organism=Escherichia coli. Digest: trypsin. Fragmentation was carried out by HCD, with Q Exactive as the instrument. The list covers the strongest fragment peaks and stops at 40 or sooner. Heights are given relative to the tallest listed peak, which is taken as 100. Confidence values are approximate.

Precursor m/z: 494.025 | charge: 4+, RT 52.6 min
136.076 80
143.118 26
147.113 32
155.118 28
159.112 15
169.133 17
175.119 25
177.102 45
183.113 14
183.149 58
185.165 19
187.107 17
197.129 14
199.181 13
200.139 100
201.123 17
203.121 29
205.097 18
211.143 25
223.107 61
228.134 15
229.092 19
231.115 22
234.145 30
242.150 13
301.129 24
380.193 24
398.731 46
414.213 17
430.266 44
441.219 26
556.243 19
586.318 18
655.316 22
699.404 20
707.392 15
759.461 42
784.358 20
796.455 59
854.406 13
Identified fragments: 136.076 (imm(Y)), 147.113 (y1), 159.112 (a2), 187.107 (b2), 234.145 (y2), 414.213 (IYH internal), 430.266 (y4), 707.392 (y12²⁺)
Candidate: VSYPIYHIDN(+0.98)IVKPVSK - 0.60 or anything else - 0.40
Neutral mass: 1972.071 Da